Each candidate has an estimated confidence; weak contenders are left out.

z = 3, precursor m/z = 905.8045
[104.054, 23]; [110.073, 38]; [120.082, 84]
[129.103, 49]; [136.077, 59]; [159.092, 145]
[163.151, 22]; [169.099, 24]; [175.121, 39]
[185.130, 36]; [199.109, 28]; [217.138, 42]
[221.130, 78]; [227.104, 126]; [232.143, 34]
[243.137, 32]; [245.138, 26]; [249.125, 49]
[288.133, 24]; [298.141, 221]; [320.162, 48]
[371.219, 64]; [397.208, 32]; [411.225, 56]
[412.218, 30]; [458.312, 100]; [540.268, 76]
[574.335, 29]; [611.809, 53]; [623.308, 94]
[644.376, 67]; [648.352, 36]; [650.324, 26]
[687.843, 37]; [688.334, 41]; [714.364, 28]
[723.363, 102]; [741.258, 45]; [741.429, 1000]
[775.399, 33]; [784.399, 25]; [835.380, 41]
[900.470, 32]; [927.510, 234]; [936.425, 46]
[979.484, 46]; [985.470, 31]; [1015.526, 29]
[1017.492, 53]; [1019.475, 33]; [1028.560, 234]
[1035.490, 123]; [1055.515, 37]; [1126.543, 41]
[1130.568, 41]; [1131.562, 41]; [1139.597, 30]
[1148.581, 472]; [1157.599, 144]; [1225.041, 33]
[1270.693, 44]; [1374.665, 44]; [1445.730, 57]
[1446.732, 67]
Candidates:
* TFAYTNHTVLPEALETWPADLLGR	firm
Modified residues: none | Calculated monoisotopic mass: 2714.3704 Da | Mass error: +7.8 ppm | Intensity explained: 84% | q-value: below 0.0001 | Neutral mass: 2714.392 Da
Annotated peaks:
110.073 → immonium H
120.082 → immonium F
136.077 → immonium Y
159.092 → immonium W
169.099 → int. PA
175.121 → y1
185.130 → int. AL
199.109 → int. PE-CO
221.130 → a2
227.104 → int. PE
232.143 → y2
243.137 → int. LE
249.125 → b2
298.141 → int. PEA
320.162 → b3
371.219 → y7²⁺
397.208 → int. PADL
411.225 → int. LPEA
458.312 → y4
540.268 → int. PEALE
644.376 → y6
687.843 → b12²⁺
714.364 → b13-H2O²⁺
723.363 → b13²⁺
741.429 → y7
775.399 → y14-H2O²⁺
835.380 → b7
927.510 → y8
936.425 → b8
979.484 → b17-NH3²⁺
1017.492 → b9-H2O
1028.560 → y9
1035.490 → b9
1130.568 → b10-H2O
1131.562 → b10-NH3
1139.597 → y10-H2O
1148.581 → b10
1157.599 → y10
1270.693 → y11
1374.665 → b12
1445.730 → b13
1446.732 → b13 iso1

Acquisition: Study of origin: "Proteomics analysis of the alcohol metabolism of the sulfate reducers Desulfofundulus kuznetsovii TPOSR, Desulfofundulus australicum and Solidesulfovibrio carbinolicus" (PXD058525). Recorded for this sample: material: cells; genotype: wild type; treatment: electron donor: methanol; dose: 20 mM; medium: sulfate basal medium with cobalt and vitamin B12; time: mid-exponential phase. Protease used: trypsin. Mass spectrometer Orbitrap Exploris 480, fragmentation HCD.